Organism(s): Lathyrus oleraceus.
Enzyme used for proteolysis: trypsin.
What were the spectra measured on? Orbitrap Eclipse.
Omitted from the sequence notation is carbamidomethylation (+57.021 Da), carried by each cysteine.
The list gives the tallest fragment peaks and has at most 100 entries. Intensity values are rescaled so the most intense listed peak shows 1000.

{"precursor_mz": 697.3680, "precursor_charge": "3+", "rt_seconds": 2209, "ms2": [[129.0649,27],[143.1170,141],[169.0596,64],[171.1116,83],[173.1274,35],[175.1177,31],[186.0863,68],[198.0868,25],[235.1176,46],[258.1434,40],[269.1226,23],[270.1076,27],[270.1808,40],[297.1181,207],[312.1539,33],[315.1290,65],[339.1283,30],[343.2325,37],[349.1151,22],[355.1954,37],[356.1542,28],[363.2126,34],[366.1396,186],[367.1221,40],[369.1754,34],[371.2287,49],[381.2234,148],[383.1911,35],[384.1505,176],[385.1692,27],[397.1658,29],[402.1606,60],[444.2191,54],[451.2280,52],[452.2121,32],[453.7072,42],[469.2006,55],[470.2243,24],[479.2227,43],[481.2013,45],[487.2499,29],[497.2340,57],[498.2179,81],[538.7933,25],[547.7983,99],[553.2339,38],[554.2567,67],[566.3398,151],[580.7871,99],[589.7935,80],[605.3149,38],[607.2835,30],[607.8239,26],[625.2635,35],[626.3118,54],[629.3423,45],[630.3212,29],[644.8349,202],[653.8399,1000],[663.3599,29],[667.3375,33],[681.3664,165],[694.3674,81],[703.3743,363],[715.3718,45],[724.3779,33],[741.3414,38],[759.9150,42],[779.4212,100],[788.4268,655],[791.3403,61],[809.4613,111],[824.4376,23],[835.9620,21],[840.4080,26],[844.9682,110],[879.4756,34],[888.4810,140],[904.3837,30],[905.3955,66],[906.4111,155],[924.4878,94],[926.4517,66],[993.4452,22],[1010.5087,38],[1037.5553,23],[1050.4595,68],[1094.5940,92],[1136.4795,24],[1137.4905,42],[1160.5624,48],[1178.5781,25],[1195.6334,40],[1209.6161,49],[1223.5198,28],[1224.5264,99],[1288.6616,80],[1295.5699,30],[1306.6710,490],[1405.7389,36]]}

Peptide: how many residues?
Length: 20 residues.

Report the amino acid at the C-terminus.
Lysine, written K.

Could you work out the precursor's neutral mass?
Subtract 1.00728 from the m/z and multiply the result by 3: 2089.082 Da.

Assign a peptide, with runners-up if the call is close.
EGQSIGIVPDGIDKN[Deamidated]GKPHK (0.99)

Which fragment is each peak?
381.2234 is y3 | 566.3398 is y5 | 681.3664 is y6 | 809.4613 is y7 | 924.4878 is y8 | 1094.5940 is y10 | 547.7983 is y10++ | 1209.6161 is y11 | 605.3149 is y11++ | 1306.6710 is y12 | 653.8399 is y12++ | 1405.7389 is y13 | 703.3743 is y13++ | 759.9150 is y14++ | 788.4268 is y15++ | 844.9682 is y16++ | 888.4810 is y17++ | 315.1290 is b3 | 402.1606 is b4 | 363.2126 is y3-H2O | 538.7933 is y10-H2O++ | 1288.6616 is y12-H2O | 644.8349 is y12-H2O++ | 694.3674 is y13-H2O++ | 779.4212 is y15-H2O++ | 835.9620 is y16-H2O++ | 879.4756 is y17-H2O++ | 169.0596 is b2-H2O | 297.1181 is b3-H2O | 384.1505 is b4-H2O | 497.2340 is b5-H2O | 498.2179 is b5-NH3 | 554.2567 is b6-H2O | 667.3375 is b7-H2O | 143.1170 is int(IG-CO) | 171.1116 is int(IG) | 186.0863 is int(GQ) | 235.1176 is int(PH) | 258.1434 is int(SIG) | 270.1076 is int(PDG) | 270.1808 is int(GIV) | 312.1539 is int(VPD) | 369.1754 is int(VPDG) | 371.2287 is int(SIGI) | 383.1911 is int(PDGI) | 626.3118 is int(PDGIDK)

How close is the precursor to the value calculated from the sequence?
theoretical_mz=697.3674; error=+0.9 ppm.

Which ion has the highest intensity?
At m/z 653.8399: y12++, corresponding to the last 12 residues (PDGIDKNGKPHK), charge 2+.